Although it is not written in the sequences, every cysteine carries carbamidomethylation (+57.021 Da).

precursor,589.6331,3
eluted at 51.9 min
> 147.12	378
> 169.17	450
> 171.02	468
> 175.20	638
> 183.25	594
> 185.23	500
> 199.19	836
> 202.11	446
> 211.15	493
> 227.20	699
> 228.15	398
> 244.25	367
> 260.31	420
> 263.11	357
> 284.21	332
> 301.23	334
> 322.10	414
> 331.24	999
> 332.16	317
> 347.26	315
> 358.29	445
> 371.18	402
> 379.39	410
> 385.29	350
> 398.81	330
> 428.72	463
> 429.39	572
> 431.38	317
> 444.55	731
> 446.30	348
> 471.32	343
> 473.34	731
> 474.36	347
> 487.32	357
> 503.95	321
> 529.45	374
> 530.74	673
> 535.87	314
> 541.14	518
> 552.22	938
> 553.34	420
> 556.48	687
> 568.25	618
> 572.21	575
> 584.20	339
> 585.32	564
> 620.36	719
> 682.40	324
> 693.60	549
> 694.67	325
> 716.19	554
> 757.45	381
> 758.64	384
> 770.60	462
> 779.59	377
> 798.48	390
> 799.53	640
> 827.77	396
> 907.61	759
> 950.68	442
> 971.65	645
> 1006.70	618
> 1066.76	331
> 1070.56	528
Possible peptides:
1) LPEGSNVVDVHM[+15.9949]ANLR [near certain, 99%]
Calculated monoisotopic mass: 1765.8781 Da | Precursor error: -0.4 ppm | Matched intensity: 18% | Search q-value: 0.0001 | Taxon: Deinococcus radiodurans | Measured neutral mass: 1765.877 Da | Order not fixed by the main ion series: E3-N6, D9-V10, A13-L15
What each peak is: 473.34 -> y4, 620.36 -> y5, 175.20 -> y1, 183.25 -> a2, 585.32 -> y10^2+, 1070.56 -> y9, 211.15 -> b2, 827.77 -> y15^2+, 757.45 -> y6, 398.81 -> b8^2+, 535.87 -> y9^2+

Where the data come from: The proteins were cleaved with trypsin. Spectra were acquired by HCD fragmentation. Fragment masses are of low resolution, good to about 0.5 m/z.